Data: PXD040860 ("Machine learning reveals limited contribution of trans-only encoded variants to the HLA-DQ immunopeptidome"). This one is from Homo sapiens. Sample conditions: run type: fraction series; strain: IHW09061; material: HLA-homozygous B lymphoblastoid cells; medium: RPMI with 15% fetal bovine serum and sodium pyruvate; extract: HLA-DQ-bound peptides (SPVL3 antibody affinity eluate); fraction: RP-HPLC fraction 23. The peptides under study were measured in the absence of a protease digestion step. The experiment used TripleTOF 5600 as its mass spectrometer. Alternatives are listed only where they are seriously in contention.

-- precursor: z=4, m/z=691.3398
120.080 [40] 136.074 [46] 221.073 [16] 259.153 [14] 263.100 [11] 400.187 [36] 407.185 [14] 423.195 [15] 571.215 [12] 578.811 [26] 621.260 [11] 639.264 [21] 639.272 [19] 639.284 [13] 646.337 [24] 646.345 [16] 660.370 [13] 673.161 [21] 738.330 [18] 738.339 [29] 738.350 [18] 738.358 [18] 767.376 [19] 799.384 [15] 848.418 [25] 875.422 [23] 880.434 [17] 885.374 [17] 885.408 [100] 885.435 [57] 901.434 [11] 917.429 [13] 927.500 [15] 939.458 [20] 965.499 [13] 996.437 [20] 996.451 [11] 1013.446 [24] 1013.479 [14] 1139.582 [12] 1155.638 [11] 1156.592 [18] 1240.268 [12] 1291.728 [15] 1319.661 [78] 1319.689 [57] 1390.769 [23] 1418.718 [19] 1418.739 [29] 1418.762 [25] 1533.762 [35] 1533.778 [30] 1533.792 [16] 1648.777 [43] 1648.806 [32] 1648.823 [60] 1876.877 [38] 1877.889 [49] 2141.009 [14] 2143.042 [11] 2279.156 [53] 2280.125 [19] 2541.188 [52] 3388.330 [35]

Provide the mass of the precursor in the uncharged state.
Taking the proton mass 1.00728 off the m/z and then multiplying by 4 gives 2761.330 Da.

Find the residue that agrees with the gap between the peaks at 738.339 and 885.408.
The residue matching the gap of 147.069 is phenylalanine (F), residue mass 147.068.

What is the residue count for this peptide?
Length: 24 residues.

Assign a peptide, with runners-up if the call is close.
GRGEPRFISVGYVDDTQFVRFDSD
Assignment confidence: very strong, 99%

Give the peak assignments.
221.073 -> y2, 639.272 -> y5, 738.339 -> y6, 885.408 -> y7, 1013.479 -> y8, 400.187 -> b4, 578.811 -> b11++, 1319.689 -> b12, 1418.762 -> b13, 1533.778 -> b14, 1648.806 -> b15, 875.422 -> b16++, 1877.889 -> b17, 939.458 -> b17++, 2280.125 -> b20, 621.260 -> y5-H2O, 996.437 -> y8-NH3, 1139.582 -> b11-NH3, 120.080 -> Imm-F, 136.074 -> Imm-Y

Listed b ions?
b4, b11, b12, b13, b14, b15, b16, b17 and b20.

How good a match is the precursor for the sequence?
The theoretical m/z is 691.3347, which gives an error of +7.4 ppm.

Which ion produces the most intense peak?
The peak at m/z 885.408 is y7: the last 7 residues (FVRFDSD), charge 1+.

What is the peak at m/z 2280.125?
Peak m/z 2280.125 -> b20: the first 20 residues (GRGEPRFISVGYVDDTQFVR), charge 1+.